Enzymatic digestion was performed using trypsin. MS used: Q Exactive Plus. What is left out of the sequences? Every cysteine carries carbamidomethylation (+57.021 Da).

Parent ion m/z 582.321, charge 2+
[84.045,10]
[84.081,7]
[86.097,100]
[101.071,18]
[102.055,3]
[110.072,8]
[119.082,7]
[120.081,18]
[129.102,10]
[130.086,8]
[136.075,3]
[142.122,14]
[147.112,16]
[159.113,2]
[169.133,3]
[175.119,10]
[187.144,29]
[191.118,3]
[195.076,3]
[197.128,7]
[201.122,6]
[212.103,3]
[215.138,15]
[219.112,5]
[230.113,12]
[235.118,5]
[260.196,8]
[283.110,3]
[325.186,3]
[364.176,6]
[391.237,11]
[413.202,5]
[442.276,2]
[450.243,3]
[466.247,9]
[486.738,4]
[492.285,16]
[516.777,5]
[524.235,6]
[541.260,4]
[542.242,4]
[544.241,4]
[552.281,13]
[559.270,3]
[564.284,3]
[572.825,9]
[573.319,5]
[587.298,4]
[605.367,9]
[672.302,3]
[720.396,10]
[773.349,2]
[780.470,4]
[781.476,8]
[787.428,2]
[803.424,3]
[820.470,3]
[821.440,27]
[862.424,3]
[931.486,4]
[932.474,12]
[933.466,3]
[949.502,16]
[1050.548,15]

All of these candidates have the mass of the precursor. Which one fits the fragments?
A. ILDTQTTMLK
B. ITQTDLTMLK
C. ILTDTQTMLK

B, i.e. ITQTDLTMLK. How many b and y ions match? 5 for A, 11 for B and 5 for C.

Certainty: 99%
Fragment annotation: immonium Q-NH3 = 84.045 | immonium K-NH3 = 84.081 | immonium L/I = 86.097 | immonium Q = 101.071 | y1-H2O = 129.102 | y1-NH3 = 130.086 | y1 = 147.112 | a2 = 187.144 | b2-H2O = 197.128 | TQ-H2O internal = 212.103 | b2 = 215.138 | TQ internal = 230.113 | y2 = 260.196 | b3-H2O = 325.186 | y3 = 391.237 | y8-H2O++ = 466.247 | y4 = 492.285 | y9-H2O++ = 516.777 | b5-H2O = 541.260 | b5-NH3 = 542.242 | b5 = 559.270 | precursor-H2O++ = 573.319 | y5 = 605.367 | y6 = 720.396 | y7-H2O = 803.424 | y7 = 821.440 | y8-H2O = 931.486 | y8-NH3 = 932.474 | y8 = 949.502 | y9 = 1050.548